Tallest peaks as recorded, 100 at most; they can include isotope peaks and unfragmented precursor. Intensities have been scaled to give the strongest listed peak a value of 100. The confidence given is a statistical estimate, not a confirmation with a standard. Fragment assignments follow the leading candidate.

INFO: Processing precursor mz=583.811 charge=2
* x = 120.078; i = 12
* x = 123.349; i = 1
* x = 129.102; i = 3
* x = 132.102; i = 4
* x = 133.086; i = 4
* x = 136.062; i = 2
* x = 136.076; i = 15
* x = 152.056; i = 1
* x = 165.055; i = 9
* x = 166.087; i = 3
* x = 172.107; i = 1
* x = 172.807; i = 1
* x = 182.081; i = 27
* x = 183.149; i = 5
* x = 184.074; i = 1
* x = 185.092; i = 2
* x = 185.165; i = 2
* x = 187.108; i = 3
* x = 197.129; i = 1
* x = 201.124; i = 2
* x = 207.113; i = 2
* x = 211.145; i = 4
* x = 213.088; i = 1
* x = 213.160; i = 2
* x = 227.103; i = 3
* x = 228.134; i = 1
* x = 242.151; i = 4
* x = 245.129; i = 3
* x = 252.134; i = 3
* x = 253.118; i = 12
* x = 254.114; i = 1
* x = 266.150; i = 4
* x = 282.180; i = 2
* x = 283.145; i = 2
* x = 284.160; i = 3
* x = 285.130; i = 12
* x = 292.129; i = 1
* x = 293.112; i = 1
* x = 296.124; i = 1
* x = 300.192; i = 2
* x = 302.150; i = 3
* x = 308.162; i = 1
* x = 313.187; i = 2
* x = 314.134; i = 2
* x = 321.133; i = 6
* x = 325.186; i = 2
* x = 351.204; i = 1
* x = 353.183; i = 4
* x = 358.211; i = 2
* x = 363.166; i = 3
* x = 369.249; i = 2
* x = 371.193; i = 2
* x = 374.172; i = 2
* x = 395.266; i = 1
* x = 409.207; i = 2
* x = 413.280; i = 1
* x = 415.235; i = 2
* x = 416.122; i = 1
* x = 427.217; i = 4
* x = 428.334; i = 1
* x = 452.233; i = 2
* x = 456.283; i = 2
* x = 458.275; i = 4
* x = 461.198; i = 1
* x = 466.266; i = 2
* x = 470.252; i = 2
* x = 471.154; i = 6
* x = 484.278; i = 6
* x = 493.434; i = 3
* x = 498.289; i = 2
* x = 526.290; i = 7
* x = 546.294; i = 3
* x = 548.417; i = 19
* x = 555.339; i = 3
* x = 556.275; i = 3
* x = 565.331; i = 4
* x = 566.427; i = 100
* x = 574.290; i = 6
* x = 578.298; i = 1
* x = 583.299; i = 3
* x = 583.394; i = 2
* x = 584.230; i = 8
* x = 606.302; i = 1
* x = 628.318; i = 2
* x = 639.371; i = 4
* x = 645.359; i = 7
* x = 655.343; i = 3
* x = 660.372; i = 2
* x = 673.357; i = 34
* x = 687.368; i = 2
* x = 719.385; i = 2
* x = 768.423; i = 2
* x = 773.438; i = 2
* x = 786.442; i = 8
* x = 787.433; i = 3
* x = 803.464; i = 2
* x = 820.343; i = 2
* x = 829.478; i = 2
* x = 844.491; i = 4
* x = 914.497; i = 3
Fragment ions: 182.081 y_1, 253.118 y_2, 245.129 b_2, 374.172 b_3, 461.198 b_4, 574.290 b_5, 673.357 b_6, 786.442 b_7, 914.497 b_8, 363.166 y_3-H2O, 556.275 b_5-H2O, 655.343 b_6-H2O, 768.423 b_7-H2O, 546.294 a_5, 645.359 a_6, 282.180 int(SLV-H2O), 296.124 int(PES-H2O), 300.192 int(SLV), 313.187 int(IQA), 314.134 int(PES), 413.280 int(SLVI), 427.217 int(PESL), 526.290 int(PESLV), 639.371 int(PESLVI), 136.076 Imm-Y
Proposed peptides:
#1 FPESLVIQAY (99%)
PTMs: none; Formula: C56H83N11O16; Bond coverage: 8 of 9; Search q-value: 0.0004; From protein: UV excision repair protein RAD23 homolog A (RAD23A, P54725); Protein's organism: Homo sapiens; Precursor neutral mass: 1165.607 Da

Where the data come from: The sample material stems from Homo sapiens. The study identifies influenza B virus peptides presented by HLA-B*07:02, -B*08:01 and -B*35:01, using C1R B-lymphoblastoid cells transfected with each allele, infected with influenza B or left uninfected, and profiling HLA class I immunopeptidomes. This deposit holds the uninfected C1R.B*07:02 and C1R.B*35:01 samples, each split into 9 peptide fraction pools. Conditions of this sample: strain: C1R.B*35:01; material: B-lymphoblastoid cells; genotype: transfected with HLA-B*35:01; treatment: uninfected; extract: HLA class I peptides immunopurified with W6/32 antibody; fraction: pool 9. No digest: the peptides were measured without adding a protease. MS instrument: Q Exactive.